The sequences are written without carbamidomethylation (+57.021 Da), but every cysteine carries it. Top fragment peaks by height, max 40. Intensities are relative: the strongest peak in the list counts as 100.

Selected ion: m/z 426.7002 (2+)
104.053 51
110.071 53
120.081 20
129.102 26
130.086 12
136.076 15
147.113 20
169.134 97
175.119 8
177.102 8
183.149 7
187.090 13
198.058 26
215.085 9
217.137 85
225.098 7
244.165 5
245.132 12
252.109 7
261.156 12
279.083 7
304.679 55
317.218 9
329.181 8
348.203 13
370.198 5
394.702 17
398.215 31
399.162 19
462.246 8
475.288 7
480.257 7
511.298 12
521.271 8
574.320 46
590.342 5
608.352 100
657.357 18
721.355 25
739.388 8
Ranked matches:
* MM(+15.99)GAEGLK: fairly confident, 95%
Modified residues: oxidation on M2
Chemical formula: C34H61N9O12S2
Error: -2.7 ppm
Share of listed intensity explained: 27%
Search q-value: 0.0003
Assignments:
104.053 → imm(M)
129.102 → y1-H2O
130.086 → y1-NH3
147.113 → y1
215.085 → b2-CH4SO
279.083 → b2
317.218 → y3
394.702 → p-CH4SO++
574.320 → y6
657.357 → y7-CH4SO
721.355 → y7

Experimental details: Proteins were subjected to digestion with trypsin. Which instrument and fragmentation? Orbitrap Exploris 480 and HCD.